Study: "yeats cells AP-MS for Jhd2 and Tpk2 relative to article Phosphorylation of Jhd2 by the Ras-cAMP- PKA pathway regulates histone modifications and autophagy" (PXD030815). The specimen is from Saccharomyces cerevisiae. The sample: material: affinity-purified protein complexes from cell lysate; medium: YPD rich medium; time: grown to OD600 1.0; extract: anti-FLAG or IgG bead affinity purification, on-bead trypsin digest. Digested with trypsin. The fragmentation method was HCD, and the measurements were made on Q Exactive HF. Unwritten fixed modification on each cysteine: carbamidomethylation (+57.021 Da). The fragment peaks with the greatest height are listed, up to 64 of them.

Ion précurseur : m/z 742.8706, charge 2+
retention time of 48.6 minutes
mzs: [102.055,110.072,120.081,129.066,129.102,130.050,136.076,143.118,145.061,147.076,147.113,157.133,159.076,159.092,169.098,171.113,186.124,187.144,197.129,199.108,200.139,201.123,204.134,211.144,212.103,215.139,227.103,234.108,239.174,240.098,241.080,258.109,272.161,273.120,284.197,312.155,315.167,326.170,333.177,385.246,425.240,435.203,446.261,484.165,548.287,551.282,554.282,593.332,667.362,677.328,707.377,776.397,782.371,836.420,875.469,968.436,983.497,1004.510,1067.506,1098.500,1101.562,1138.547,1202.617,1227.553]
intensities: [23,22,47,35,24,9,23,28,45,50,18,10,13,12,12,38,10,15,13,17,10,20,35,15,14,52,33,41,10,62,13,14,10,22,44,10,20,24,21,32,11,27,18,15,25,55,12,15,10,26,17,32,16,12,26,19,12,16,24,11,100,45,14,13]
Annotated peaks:
147.08  y2 +GA
234.11  y3 +S
159.08  b2 +SA
273.12  b3 +N
968.44  b9
1067.51  b10 +V
1138.55  b11 +A
129.07  y2-H2O
110.07  imm H
159.09  imm W
Sequences that fit:
1) SANLMAGHWVAISGA (prob. 99%)
PTMs: none
Molecular formula: C65H101N19O19S
Monoisotopic mass: 1483.7242 Da
Explained intensity: 18%
Cleavages seen: 7 of 14
Protein's organism: Saccharomyces cerevisiae
Observed mass: 1483.727 Da
Termini: one end was not made by the enzyme
Order taken from the database: S1-A2, L4-W9, G14-A15